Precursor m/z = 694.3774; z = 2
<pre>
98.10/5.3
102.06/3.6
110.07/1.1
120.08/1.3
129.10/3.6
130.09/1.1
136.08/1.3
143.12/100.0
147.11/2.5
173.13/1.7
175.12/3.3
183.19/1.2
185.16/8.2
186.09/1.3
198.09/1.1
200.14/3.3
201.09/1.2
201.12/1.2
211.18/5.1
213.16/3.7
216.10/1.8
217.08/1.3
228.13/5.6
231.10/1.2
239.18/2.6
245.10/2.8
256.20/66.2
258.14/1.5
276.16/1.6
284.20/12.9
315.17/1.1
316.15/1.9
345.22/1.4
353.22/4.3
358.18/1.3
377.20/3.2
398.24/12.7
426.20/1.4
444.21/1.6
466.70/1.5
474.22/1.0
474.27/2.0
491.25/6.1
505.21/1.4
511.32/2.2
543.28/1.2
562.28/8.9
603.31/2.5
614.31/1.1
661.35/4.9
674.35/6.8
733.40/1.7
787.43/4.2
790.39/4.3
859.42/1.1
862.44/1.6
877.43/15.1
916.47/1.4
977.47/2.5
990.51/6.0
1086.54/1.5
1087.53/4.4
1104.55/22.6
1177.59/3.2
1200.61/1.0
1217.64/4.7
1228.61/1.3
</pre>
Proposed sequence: (cam)-LLNLSEVANTEK (prob. 80%)
Observed mass: 1386.740 Da
Annotation: a1 at 143.12, a2 at 256.20, y10 at 1104.55, y8 at 877.43, b2 at 284.20, b3 at 398.24, y5 at 562.28, y4 at 491.25, y9 at 990.51, internal-LN at 228.13, y6 at 661.35, y11 at 1217.64, y10-NH3 at 1087.53, y7 at 790.39, y1-H2O at 129.10, immonium E at 102.06, internal-LN-CO at 200.14, y3 at 377.20, y1 at 147.11, b4 at 511.32, internal-SEV at 316.15, internal-NT at 216.10, internal-LS-CO at 173.13, y2 at 276.16, internal-NLSE at 444.21, y10-H2O at 1086.54, y2-H2O at 258.14, internal-AN at 186.09, internal-SE at 217.08, internal-TE at 231.10, internal-LS at 201.12, internal-NT-H2O at 198.09, internal-NLS at 315.17, y1-NH3 at 130.09, y8-H2O at 859.42, y4-NH3 at 474.22, y11-NH3 at 1200.61

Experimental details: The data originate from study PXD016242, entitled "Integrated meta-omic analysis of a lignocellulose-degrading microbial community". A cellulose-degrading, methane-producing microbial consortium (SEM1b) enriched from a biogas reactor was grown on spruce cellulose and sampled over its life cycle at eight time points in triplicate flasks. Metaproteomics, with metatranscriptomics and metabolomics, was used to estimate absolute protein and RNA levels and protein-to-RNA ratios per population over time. Experimental condition: organism: SEM1b microbial consortium (Ruminiclostridium thermocellum, Coprothermobacter proteolyticus, Methanothermobacter thermautotrophicus and others); material: cells from culture; medium: spruce cellulose medium; time: 23 h. Peptides were produced with trypsin as the protease. Instrument and fragmentation method: Q Exactive, HCD.